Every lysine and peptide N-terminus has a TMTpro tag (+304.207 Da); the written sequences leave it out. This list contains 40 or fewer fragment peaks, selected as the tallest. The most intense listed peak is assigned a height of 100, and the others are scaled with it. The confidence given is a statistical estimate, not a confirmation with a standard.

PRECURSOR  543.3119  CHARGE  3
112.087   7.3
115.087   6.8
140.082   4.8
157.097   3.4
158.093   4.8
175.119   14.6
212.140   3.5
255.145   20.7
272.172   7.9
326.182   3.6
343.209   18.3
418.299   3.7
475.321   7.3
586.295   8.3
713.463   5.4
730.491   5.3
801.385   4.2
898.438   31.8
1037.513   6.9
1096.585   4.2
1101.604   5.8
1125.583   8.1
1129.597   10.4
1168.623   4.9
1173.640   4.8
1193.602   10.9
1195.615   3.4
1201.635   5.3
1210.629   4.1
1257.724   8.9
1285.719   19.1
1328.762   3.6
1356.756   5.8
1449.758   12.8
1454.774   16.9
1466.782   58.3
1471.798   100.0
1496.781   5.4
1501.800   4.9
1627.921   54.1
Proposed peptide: LGVRPSQGGEAPR (confident)
PTMs: only the fixed ones
Elemental formula: C63[13C]7H119N21[15N]2O21
Calculated mass: 1626.9126 Da
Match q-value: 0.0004
Residues the ladder does not order: V3-R4, S6-Q7, G8-E10
Peak annotations: y1 at 175.12; y2 at 272.17; y3 at 343.21; y6 at 586.30; y8 at 801.39; y9 at 898.44; y12 at 1210.63; b1 at 418.30; b2 at 475.32; b4 at 730.49; b10 at 1285.72; b11 at 1356.76; y1-17 at 158.09; y2-17 at 255.15; y3-17 at 326.18; y10-17 at 1037.51; y12-17 at 1193.60; b4-17 at 713.46; a10 at 1257.72; a11 at 1328.76; prec at 1627.92; imm. R-17 at 112.09

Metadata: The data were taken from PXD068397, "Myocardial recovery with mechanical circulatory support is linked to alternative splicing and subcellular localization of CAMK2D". Taxonomy: Homo sapiens. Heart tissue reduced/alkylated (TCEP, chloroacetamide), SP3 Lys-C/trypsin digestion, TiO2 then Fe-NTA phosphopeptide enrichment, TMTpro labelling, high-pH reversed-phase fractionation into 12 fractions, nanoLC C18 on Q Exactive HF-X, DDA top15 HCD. For digestion, trypsin was used. For these measurements the instrument was Q Exactive HF-X. Multiply charged fragments may be listed at their singly charged m/z, since the data were charge-deconvoluted.